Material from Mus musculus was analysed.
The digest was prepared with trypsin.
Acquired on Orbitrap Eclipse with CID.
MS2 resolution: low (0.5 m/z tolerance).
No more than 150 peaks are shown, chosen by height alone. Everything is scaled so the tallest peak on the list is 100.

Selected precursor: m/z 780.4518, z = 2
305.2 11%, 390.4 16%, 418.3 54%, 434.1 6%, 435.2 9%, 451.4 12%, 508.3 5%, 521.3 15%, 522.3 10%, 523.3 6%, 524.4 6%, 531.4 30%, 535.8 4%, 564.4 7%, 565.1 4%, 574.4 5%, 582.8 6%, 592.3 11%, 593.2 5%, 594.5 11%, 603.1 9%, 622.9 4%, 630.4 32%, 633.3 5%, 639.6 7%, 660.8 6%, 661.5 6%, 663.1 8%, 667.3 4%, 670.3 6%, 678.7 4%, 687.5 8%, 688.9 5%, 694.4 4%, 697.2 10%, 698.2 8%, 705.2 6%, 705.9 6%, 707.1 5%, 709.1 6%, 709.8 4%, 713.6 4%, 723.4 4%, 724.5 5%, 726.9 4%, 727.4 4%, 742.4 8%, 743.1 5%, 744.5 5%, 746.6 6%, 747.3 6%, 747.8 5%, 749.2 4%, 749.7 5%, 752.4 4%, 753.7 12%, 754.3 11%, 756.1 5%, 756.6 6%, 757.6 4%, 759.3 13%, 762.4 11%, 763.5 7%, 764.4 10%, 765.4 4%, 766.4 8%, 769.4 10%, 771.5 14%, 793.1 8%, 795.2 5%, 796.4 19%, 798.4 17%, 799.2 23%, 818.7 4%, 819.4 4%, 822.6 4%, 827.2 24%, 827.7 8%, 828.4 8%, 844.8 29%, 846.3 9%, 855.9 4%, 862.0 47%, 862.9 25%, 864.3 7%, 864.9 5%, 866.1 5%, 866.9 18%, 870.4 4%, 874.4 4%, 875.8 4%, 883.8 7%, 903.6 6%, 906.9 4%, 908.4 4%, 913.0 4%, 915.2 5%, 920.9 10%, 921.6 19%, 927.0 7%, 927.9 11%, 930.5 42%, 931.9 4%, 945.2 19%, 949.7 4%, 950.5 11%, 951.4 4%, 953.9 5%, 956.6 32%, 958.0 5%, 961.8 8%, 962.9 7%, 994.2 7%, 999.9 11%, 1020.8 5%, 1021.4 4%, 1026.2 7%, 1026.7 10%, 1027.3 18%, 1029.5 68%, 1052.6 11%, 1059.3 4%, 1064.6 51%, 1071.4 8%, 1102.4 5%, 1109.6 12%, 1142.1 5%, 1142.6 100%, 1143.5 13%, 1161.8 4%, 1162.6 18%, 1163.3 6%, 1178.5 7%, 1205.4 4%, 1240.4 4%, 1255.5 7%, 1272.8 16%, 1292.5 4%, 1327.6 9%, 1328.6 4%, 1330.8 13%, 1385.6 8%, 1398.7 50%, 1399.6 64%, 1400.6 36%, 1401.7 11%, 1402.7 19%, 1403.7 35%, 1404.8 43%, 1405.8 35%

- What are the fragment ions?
  451.4 [y(3)] | 508.3 [y(4)] | 930.5 [y(8)] | 1029.5 [y(9)] | 1142.6 [y(10)] | 418.3 [b(1)] | 531.4 [b(2)] | 630.4 [b(3)] | 687.5 [b(4)] | 921.6 [b(6)] | 1052.6 [b(7)] | 1109.6 [b(8)] | 1272.8 [b(9)] | 769.4 [y(6)-NH3] | 756.6 [b(5)-H2O] | 903.6 [b(6)-H2O] | 390.4 [a(1)] | 771.5 [parent-H2O^2+] | 1143.5 [y(10) isotope]

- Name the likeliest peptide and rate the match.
  [+304.2071]-IIVGSFMGYLR [firm, 99%]

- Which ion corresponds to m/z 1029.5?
  m/z 1029.5 corresponds to y(9), i.e. the last 9 residues (VGSFMGYLR), charge 1+.